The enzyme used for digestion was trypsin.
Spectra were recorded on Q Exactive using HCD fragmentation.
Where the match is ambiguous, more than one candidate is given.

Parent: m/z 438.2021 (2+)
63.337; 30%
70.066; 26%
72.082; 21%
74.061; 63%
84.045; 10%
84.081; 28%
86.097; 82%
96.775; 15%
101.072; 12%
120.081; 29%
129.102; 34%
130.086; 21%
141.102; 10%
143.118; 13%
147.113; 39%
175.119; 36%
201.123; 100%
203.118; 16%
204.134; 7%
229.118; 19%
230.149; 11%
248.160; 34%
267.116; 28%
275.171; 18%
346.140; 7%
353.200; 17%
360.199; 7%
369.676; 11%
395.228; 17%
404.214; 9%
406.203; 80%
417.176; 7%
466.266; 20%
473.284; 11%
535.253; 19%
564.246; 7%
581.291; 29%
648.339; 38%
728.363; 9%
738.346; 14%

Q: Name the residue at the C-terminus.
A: Lysine (K).

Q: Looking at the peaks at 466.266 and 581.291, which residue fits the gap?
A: The residue mass of aspartate (D) is 115.027, which matches the gap of 115.025.

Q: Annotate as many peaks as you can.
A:
p-CH4SO^2 406.203
imm(T) 74.061
y1 147.113
y1-H2O 129.102
y2 248.160
imm(F) 120.081
y5 581.291
imm(K-NH3) 84.081
a2 267.116
y1-NH3 130.086
y4 466.266
y3 395.228
y2-H2O 230.149
y6 728.363
b5-CH4SO 564.246
b4-CH4SO 417.176
b3-CH4SO 346.140

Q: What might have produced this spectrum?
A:
1. M(ox)FDAFTK [99%]

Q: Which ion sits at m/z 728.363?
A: At m/z 728.363 the ion is y6, which denotes the last 6 residues (FDAFTK), charge 1+.

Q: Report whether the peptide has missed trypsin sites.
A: Zero.

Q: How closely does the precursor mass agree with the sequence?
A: The calculated m/z equals 438.2020; accordingly, the error equals +0.2 ppm.

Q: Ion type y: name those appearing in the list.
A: y1, y2, y3, y4, y5 and y6.